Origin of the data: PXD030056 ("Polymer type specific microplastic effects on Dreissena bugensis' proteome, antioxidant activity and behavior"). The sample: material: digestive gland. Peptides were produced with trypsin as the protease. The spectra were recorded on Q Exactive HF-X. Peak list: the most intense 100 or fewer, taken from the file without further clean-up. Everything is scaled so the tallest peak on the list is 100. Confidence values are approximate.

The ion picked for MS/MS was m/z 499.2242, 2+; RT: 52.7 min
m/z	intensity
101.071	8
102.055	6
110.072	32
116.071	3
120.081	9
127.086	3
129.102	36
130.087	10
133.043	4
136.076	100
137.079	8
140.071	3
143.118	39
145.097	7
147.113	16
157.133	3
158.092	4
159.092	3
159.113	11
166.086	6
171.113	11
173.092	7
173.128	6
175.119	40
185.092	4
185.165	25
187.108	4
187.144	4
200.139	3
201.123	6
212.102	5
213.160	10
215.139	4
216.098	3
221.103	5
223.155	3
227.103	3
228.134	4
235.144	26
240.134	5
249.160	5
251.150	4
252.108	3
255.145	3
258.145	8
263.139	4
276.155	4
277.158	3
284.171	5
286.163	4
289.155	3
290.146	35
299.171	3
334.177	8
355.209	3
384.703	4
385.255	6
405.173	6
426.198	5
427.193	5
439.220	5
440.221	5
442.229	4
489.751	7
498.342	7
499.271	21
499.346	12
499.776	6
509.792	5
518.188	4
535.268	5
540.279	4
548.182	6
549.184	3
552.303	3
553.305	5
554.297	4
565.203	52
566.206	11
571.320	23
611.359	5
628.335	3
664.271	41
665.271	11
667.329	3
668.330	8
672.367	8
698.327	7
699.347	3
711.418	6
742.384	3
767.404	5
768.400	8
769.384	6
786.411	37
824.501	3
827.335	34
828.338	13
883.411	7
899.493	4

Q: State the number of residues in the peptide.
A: Residue count: 8.

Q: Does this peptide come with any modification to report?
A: Yes, it bears carbamidomethylation on C5.

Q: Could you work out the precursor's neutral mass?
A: 996.434 Da, obtained as 2 × (m/z − 1.00728).

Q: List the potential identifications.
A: GLYVC[+57.0215]DDR (confidence 99%)

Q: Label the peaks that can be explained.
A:
ion	m/z
y1 +R	175.119
y2 +D	290.146
y3 +D	405.173
y4 +C[+57.0215]	565.203
y5 +V	664.271
y6 +Y	827.335
b2 +GL	171.113
b3 +Y	334.177
y1-NH3	158.092
y4-NH3	548.182
a2	143.118
int(YV-CO)	235.144
int(YV)	263.139
imm. C(cam)	133.043
imm. Y	136.076
imm. Y iso1	137.079
y4-NH3 iso1	549.184
y4 iso1	566.206
y5 iso1	665.271
y6 iso1	828.338

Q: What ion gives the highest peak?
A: That peak, m/z 136.076, is imm. Y: the immonium ion of tyrosine.

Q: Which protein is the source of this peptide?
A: Uncharacterized protein (DPMN_171461, A0A9D4IFL1, Dreissena polymorpha), residues 1307 to 1314.

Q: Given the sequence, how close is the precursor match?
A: The deviation from the calculated m/z of 499.2240 is +0.4 ppm.